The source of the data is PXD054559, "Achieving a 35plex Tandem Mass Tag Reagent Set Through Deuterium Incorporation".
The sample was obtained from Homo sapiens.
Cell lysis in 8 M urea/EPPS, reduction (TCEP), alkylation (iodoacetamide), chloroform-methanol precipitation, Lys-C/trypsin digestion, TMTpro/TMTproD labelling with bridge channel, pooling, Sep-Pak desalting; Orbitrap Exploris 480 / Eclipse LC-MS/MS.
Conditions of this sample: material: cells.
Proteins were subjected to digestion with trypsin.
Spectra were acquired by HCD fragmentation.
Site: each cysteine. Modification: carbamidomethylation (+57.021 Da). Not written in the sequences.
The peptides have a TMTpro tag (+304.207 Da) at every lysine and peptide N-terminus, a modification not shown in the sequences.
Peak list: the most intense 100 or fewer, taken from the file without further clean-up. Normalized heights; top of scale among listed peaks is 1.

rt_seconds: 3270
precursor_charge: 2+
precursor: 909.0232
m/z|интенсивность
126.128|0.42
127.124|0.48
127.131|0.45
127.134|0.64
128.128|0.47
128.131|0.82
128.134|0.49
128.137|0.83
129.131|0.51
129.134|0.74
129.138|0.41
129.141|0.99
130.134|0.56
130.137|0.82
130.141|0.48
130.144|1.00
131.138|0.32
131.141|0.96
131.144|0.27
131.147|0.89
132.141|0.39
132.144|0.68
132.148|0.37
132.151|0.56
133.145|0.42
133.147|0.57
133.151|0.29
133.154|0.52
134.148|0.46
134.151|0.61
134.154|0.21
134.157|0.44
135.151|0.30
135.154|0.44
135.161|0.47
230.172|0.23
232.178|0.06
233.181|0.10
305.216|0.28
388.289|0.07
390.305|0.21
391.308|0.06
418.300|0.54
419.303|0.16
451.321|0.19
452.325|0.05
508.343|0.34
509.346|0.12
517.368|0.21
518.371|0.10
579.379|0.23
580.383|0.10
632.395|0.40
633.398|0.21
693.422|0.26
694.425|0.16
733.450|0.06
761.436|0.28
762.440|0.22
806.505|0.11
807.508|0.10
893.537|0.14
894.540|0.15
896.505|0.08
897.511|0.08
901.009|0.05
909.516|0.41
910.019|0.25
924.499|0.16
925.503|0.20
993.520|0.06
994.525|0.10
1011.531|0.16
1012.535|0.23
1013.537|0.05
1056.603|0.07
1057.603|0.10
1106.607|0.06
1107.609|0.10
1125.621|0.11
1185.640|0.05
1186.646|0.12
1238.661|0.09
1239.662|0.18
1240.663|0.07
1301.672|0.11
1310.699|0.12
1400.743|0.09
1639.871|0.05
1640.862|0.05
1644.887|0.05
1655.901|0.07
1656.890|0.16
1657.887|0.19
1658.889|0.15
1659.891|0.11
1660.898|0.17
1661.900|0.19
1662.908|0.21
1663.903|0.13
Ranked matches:
1. LVDEYSLNAGK	0.99
Mods: only the fixed ones | Formula: C69[13C]14H135N15[15N]4O25 | Precursor error: +5.0 ppm | Intensity explained: 85% | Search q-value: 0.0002 | Observed mass: 1816.032 Da
Fragment matches: reporter = 126.128, reporter = 127.124, reporter = 127.131, reporter = 127.134, reporter = 128.128, reporter = 128.131, reporter = 128.134, reporter = 128.137, reporter = 129.131, reporter = 129.134, reporter = 129.138, reporter = 129.141, reporter = 130.134, reporter = 130.137, reporter = 130.141, reporter = 130.144, reporter = 131.138, reporter = 131.141, reporter = 131.144, reporter = 131.147, reporter = 132.141, reporter = 132.144, reporter = 132.148, reporter = 132.151, reporter = 133.145, reporter = 133.147, reporter = 133.151, reporter = 133.154, reporter = 134.148, reporter = 134.151, reporter = 134.154, reporter = 134.157, reporter = 135.151, reporter = 135.154, reporter = 135.161, tag ion = 305.216, a1 = 390.305, a1 isotope = 391.308, b1 = 418.300, b1 isotope = 419.303, y1 = 451.321, y1 isotope = 452.325, y2 = 508.343, y2 isotope = 509.346, b2 = 517.368, b2 isotope = 518.371, y3 = 579.379, y3 isotope = 580.383, b3 = 632.395, b3 isotope = 633.398, y4 = 693.422, y4 isotope = 694.425, b4 = 761.436, b4 isotope = 762.440, y5 = 806.505, y5 isotope = 807.508, y6 = 893.537, y6 isotope = 894.540, a5 = 896.505, a5 isotope = 897.511, b5 = 924.499, b6-H2O = 993.520, b6 = 1011.531, y7 = 1056.603, b7-H2O = 1106.607, y8 = 1185.640, b8 = 1238.661